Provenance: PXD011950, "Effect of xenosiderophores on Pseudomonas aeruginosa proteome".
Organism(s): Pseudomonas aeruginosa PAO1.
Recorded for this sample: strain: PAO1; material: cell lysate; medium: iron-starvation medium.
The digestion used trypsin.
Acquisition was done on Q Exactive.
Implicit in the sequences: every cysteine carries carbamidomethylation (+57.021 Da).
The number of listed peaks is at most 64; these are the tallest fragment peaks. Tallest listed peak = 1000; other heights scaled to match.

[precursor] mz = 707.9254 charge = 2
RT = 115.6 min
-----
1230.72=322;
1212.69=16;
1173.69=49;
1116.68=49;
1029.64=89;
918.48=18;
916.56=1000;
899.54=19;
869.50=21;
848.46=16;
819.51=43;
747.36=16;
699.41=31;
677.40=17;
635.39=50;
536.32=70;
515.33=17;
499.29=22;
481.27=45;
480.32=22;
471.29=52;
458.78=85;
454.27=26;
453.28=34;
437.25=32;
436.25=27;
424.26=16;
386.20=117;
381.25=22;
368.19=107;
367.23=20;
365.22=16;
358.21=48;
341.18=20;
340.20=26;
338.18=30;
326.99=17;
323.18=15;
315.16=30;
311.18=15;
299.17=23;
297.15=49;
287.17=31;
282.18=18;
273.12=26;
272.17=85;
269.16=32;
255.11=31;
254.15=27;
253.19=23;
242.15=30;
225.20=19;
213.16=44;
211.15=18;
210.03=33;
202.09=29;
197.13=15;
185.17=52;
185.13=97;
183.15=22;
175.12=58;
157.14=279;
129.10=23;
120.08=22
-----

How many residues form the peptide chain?
Number of residues: 14.

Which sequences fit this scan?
{"AIGGSLPLAVVVYR": 0.99}

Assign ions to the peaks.
- b3+, 242.15
- int(PLA), 282.18
- b4+, 299.17
- int(IGGS), 315.16
- y2+, 338.18
- a5+, 358.21
- b5-H2O+, 368.19
- int(PLAV), 381.25
- b5+, 386.20
- y3+, 437.25
- y8++, 458.78
- a6+, 471.29
- int(PLAVV), 480.32
- b6-H2O+, 481.27
- b6+, 499.29
- y9++, 515.33
- y4+, 536.32
- y5+, 635.39
- prec-NH3++, 699.41
- y7+, 819.51
- y8-NH3+, 899.54
- y8+, 916.56
- y9+, 1029.64
- y10+, 1116.68
- y11+, 1173.69
- y12+, 1230.72